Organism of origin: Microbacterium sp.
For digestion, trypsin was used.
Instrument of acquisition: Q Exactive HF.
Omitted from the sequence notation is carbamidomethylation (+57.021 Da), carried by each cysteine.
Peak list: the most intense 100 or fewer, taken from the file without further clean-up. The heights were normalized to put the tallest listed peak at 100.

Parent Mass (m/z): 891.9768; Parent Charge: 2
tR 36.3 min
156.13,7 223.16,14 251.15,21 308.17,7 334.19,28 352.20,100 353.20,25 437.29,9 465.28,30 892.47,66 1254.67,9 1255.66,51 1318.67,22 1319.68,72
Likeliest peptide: LTHLPTGIVVSM(ox)QNEK (confidence 35%); else ITHLPTGIVVSM(ox)QNEK (confidence 10%); else ITHLPTGLVVSM(ox)QNEK (confidence 5%); else ITHIPTGLVVSM(ox)QNEK (confidence 5%)
Observed mass: 1781.939 Da
Identified fragments under the best match: 223.16 is internal HL-CO, 251.15 is internal HL, 334.19 is b3-H2O, 352.20 is b3, 353.20 is b3 iso1, 437.29 is a4, 465.28 is b4, 1254.67 is y12-CH4SO, 1318.67 is y12